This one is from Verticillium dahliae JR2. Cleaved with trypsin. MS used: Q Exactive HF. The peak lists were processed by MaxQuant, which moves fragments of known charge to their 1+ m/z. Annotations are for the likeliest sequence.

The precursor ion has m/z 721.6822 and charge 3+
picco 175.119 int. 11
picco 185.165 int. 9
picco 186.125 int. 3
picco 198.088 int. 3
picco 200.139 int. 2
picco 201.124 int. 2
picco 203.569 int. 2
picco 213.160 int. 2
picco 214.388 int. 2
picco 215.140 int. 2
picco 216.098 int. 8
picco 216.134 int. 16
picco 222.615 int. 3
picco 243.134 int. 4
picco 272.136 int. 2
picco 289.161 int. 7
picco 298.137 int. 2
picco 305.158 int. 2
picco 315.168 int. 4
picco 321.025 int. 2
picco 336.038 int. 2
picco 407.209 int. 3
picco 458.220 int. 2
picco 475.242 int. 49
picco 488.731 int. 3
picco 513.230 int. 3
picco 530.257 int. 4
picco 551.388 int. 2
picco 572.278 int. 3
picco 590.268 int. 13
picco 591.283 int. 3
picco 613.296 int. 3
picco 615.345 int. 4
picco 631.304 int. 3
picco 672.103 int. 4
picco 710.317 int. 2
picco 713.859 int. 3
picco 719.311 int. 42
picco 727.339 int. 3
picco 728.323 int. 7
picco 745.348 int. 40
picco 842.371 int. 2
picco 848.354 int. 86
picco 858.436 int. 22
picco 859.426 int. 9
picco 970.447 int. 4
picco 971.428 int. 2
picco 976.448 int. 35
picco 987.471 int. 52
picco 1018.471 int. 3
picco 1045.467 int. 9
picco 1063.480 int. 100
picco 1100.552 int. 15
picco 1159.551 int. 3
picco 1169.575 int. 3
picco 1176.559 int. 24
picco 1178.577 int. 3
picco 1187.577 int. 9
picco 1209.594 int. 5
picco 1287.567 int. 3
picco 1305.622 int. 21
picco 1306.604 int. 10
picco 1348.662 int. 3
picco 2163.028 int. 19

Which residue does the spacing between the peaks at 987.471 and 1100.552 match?
For a gap of 113.081, the match is leucine or isoleucine (L/I), with residue mass 113.084.

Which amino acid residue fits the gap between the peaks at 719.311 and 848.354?
Gap: 129.043 | Match: glutamate (E) | Residue mass: 129.043

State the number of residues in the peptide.
Number of residues: 18.

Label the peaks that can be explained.
  175.12 y1 +R
  289.16 y2 +N
  475.24 y3 +W
  590.27 y4 +D
  719.31 y5 +E
  848.35 y6 +E
  976.45 y7 +K
  488.73 y7^2+
  1063.48 y8 +S
  1176.56 y9 +I
  1305.62 y10 +E
  186.13 b2 +KG
  315.17 b3 +E
  530.26 b5 +SQ
  631.30 b6 +T
  745.35 b7 +N
  858.44 b8 +I
  987.47 b9 +E
  1100.55 b10 +I
  1187.58 b11 +S
  272.14 y2-NH3
  458.22 y3-NH3
  1045.47 y8-H2O
  1159.55 y9-NH3
  298.14 b3-NH3
  513.23 b5-NH3
  613.30 b6-H2O
  727.34 b7-H2O
  728.32 b7-NH3
  970.45 b9-NH3
  1169.58 b11-H2O
  713.86 b13-H2O^2+
  2163.03 precursor
  198.09 internal-SQ-H2O
  201.12 internal-IS
  215.14 internal-IE-CO
  216.10 internal-SQ
  216.13 internal-SK
  243.13 internal-IE

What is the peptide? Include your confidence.
KGESQTNIEISKEEDWNR (secure, 99%)

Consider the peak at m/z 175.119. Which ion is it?
The peak at m/z 175.119 is y1: the last residue (R), charge 1+.

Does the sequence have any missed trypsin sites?
The sequence shows 2: after K1 and K12.

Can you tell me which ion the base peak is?
Identity of m/z 1063.480: y8 - the last 8 residues (SKEEDWNR), charge 1+.